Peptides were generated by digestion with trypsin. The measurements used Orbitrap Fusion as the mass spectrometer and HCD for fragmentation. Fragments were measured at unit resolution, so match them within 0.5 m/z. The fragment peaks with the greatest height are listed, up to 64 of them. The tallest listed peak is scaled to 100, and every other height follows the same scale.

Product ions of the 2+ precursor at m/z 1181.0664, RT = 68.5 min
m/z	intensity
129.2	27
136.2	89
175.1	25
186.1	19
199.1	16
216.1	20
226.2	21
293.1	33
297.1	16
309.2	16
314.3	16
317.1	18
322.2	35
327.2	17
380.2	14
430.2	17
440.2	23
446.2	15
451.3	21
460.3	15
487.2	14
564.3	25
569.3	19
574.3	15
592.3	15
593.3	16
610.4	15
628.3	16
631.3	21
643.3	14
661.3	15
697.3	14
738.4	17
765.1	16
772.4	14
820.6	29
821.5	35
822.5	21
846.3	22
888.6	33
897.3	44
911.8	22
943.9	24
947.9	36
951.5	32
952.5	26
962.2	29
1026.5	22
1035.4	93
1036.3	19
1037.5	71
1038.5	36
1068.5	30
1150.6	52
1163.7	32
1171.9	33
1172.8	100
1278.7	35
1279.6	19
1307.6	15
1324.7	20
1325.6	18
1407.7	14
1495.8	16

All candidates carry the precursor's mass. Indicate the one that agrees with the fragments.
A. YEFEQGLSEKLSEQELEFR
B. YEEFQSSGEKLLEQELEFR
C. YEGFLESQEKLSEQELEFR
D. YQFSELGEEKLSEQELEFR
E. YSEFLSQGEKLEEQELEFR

A
Per candidate, the matched b and y ions number 16 for A, 11 for B, 13 for C, 12 for D and 7 for E.

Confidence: confident
Explained peaks: y1 = 175.1; b2 = 293.1; y2 = 322.2; b3 = 440.2; y3 = 451.3; y4 = 564.3; b4 = 569.3; b5 = 697.3; y6 = 821.5; y6 isotope = 822.5; y15++ = 897.3; y17++ = 1035.4; y8 = 1037.5; y8 isotope = 1038.5; y9 = 1150.6; precursor-H2O++ = 1171.9; y10 = 1278.7; y10 isotope = 1279.6; b11-NH3 = 1307.6; b11 = 1324.7; b11 isotope = 1325.6; y11 = 1407.7